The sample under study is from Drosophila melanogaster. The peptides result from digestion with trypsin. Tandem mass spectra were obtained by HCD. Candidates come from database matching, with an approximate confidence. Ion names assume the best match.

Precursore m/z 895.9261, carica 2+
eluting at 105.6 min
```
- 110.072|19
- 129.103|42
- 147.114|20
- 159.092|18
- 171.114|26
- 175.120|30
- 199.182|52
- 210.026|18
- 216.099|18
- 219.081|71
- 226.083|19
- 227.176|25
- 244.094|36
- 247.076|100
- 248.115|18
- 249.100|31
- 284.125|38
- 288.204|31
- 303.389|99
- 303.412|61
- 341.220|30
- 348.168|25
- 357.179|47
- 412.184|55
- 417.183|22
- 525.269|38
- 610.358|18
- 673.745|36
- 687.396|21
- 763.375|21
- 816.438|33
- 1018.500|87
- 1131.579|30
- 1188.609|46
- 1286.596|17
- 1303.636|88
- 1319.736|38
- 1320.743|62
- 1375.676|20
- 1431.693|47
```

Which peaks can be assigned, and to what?
immonium H: 110.072
int LG: 171.114
y1: 175.120
a2: 219.081
int GAN(deam): 244.094
b2: 247.076
y2: 288.204
int LGAN(deam): 357.179
b4: 417.183
y5: 687.396
y6: 816.438
y8: 1018.500
y9: 1131.579
y10: 1188.609
y11-NH3: 1286.596
y11: 1303.636
y13: 1431.693

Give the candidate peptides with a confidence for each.
DMLGAN(deam)GISDEYHVIR (very high, 99%)

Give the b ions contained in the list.
b2 and b4.

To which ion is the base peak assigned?
Peak m/z 247.076 -> b2: the first 2 residues (DM), charge 1+.

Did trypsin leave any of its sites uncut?
Zero missed sites.

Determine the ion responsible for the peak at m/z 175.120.
It is y1 at m/z 175.120: the last residue (R), charge 1+.